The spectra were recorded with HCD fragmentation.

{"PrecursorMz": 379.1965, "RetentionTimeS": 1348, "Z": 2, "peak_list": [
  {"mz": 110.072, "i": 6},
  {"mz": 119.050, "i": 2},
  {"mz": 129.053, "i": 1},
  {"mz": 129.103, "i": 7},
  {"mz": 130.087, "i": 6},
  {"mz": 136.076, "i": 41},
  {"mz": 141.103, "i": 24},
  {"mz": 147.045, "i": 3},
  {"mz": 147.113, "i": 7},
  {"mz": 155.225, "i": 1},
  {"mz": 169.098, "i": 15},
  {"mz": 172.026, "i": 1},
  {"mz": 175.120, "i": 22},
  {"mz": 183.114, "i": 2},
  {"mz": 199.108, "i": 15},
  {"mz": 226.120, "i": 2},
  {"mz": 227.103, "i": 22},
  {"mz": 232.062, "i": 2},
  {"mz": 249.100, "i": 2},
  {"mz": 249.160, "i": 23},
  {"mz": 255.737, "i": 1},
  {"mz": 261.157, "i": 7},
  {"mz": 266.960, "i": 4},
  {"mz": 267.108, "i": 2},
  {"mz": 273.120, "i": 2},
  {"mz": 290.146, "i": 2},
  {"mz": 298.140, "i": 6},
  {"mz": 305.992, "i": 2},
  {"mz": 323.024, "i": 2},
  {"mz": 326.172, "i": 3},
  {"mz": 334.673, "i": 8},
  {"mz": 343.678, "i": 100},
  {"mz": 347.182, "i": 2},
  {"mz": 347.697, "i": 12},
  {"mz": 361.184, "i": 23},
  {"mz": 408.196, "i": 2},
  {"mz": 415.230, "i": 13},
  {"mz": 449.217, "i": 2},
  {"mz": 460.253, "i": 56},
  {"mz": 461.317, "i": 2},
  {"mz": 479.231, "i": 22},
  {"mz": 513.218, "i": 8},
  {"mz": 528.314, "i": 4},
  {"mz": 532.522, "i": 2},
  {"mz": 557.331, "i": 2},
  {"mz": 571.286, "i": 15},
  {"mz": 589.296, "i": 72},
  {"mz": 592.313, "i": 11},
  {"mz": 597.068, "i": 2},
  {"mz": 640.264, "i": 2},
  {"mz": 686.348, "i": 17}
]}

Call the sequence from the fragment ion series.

Taking the precursor at m/z 379.1965 with its charge of 2+, we get a neutral mass of 756.378 Da.

y series, read from the C-terminus, starting from water plus a proton (19.018):
y1 175.120: +156.102 = R
y2 290.146: +115.026 = D
y3 361.184: +71.038 = A
y4 460.253: +99.069 = V
y5 589.296: +129.043 = E
y6 686.348: +97.052 = P
Mass difference, last y ion to MH+: 71.04 = A

The b ions, taken from the N-terminus, build up from a proton (1.007):
b2 169.098: +168.091 = a gap (could be A + P, in either order)
b3 298.140: +129.042 = E

The matched peptide reads APEVADR and has a calculated mass of 756.377 Da.

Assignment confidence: very strong
Labelled peaks: {"a2": 141.103, "b2": 169.098, "y1": 175.120, "int. PE-CO": 199.108, "int. PE": 227.103, "y2-NH3": 273.120, "y2": 290.146, "b3": 298.140, "int. PEV": 326.172, "y6-H2O 2+": 334.673, "y6 2+": 343.678, "y3": 361.184, "y4": 460.253, "y5-H2O": 571.286, "y5": 589.296, "y6": 686.348}